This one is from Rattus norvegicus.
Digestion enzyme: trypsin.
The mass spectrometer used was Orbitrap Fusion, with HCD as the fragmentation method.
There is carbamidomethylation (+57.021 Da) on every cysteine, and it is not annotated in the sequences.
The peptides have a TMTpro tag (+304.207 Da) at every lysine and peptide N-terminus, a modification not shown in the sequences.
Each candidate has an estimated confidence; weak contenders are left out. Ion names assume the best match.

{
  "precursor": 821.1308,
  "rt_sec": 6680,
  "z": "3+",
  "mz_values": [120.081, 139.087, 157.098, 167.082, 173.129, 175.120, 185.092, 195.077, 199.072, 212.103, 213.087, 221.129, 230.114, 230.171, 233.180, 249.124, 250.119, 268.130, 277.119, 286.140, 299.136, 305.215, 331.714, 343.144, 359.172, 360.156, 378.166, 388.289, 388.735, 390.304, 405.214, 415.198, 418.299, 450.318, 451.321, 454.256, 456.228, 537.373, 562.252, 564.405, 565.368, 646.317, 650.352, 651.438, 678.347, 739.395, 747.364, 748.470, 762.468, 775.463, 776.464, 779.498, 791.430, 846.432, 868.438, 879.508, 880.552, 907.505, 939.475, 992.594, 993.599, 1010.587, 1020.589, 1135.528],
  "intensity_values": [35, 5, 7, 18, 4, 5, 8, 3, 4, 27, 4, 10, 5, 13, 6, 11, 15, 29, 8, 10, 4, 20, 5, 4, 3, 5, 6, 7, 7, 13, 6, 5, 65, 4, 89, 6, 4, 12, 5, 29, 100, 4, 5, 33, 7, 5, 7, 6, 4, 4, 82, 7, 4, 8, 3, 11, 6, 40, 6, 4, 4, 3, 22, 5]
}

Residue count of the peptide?
It has 16 residues.

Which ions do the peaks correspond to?
120.081  imm(F)
157.098  int PS-CO
167.082  int PS-H2O
185.092  int PS
212.103  int PN
221.129  int TF-CO
230.114  int TQ
249.124  int TF
268.130  int PST-H2O
277.119  int FE
286.140  int PST
305.215  cleaved tag
343.144  int PNM
359.172  int FPN
360.156  int TFE-H2O
378.166  int TFE
390.304  a1
418.299  b1
451.321  y1
456.228  int PNML
537.373  a2
562.252  int PSTFE
564.405  y2
565.368  b2
651.438  y3
748.470  a4
762.468  y4-NH3
776.464  b4
779.498  y4
879.508  a5
880.552  y5
907.505  b5
992.594  a6
993.599  a6+i
1020.589  b6

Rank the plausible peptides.
LFPNMLPSTFETQSIK (99%)

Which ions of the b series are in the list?
b1, b2, b4, b5 and b6.

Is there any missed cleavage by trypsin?
None present.

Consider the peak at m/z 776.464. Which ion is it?
Ion: b4. m/z: 776.464. Corresponds to the first 4 residues (LFPN), charge 1+.